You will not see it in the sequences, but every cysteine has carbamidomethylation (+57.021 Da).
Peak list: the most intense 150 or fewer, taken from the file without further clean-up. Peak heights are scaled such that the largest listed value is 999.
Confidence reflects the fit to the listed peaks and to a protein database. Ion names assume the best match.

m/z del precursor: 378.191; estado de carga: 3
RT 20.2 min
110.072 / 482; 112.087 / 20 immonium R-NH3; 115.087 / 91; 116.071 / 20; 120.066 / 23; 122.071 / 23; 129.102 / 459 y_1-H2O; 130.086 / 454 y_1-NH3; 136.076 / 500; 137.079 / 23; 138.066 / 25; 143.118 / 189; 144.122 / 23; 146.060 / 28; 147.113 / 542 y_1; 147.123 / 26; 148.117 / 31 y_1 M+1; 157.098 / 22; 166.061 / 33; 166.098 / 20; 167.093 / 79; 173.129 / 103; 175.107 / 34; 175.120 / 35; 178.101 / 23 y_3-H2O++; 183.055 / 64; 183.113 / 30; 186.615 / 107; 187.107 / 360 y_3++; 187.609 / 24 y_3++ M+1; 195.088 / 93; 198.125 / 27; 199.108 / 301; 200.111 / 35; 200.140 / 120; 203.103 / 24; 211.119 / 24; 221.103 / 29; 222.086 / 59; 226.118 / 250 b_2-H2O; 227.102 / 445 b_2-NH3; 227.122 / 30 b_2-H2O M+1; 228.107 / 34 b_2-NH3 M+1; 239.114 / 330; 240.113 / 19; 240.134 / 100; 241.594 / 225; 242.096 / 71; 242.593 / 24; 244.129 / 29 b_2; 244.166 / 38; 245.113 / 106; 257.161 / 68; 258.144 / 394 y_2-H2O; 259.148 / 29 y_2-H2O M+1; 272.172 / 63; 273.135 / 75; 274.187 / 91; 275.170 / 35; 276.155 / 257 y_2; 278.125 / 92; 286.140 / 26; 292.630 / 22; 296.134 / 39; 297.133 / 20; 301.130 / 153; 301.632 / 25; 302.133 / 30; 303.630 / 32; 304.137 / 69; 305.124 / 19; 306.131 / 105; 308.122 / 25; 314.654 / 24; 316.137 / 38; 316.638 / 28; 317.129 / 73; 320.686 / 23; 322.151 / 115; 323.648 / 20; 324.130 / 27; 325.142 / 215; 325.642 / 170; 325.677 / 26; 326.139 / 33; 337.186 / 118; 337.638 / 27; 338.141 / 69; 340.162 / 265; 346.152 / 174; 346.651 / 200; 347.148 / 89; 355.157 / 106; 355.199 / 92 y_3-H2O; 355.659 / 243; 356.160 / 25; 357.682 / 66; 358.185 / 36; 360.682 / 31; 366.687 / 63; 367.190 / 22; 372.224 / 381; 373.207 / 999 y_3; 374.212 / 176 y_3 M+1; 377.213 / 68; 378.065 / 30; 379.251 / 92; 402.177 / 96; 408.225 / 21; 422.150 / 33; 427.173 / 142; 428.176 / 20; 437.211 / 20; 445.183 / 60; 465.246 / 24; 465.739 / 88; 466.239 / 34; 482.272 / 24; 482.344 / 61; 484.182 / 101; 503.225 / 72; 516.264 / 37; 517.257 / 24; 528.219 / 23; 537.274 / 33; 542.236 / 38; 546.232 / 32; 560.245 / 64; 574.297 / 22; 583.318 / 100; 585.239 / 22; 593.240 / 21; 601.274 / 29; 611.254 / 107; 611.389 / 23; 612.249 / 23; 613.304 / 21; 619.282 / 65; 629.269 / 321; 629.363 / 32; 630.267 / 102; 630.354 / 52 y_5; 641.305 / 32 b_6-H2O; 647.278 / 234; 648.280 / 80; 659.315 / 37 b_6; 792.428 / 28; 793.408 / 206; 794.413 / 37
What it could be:
  KDGDSRTPEK [0.98]
Modifications: none; Source protein: Muscular LMNA-interacting protein (Mlip, Q5FW52); Position in protein: 545-554

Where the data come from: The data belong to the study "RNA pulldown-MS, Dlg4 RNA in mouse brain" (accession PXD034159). In terms of species, the sample is from Mus musculus. Sample details: material: brain lysate; extract: RNA pulldown eluate (biotin elution). The peptides come from proteins digested with trypsin. The data come from Q Exactive HF.